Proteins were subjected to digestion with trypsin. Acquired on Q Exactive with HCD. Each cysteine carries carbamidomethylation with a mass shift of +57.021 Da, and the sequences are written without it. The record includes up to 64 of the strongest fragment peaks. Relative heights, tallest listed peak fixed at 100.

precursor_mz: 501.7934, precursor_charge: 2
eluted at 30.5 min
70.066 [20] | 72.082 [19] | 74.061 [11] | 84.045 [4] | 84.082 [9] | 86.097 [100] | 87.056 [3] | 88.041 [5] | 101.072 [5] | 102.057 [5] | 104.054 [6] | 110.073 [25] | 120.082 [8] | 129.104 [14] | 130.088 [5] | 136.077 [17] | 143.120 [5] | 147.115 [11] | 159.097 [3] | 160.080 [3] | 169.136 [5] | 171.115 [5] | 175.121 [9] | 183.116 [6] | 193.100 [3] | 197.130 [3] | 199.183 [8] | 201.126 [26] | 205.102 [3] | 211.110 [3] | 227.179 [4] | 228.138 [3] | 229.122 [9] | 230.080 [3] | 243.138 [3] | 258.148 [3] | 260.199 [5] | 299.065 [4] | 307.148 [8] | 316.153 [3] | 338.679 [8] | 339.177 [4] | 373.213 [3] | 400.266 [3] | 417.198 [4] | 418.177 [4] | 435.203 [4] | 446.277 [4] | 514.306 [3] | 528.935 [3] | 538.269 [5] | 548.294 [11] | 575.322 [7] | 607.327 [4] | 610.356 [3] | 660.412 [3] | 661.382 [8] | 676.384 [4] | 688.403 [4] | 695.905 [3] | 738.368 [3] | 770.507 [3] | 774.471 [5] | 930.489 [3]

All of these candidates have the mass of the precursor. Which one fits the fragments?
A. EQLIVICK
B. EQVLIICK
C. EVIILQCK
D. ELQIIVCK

Answer: C, EVIILQCK. Counting the matched b and y ions gives 2 for A, 2 for B, 6 for C and 3 for D.

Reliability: 99%
Fragment assignments: {"72.082": "imm V", "84.045": "imm E-H2O", "84.082": "imm K-NH3", "86.097": "imm L/I", "101.072": "imm Q", "102.057": "a1", "129.104": "y1-H2O", "130.088": "y1-NH3", "147.115": "y1", "199.183": "internal-II-CO", "201.126": "a2", "211.110": "b2-H2O", "227.179": "internal-II", "229.122": "b2", "307.148": "y2", "417.198": "y3-H2O", "418.177": "y3-NH3", "435.203": "y3", "548.294": "y4", "661.382": "y5", "774.471": "y6"}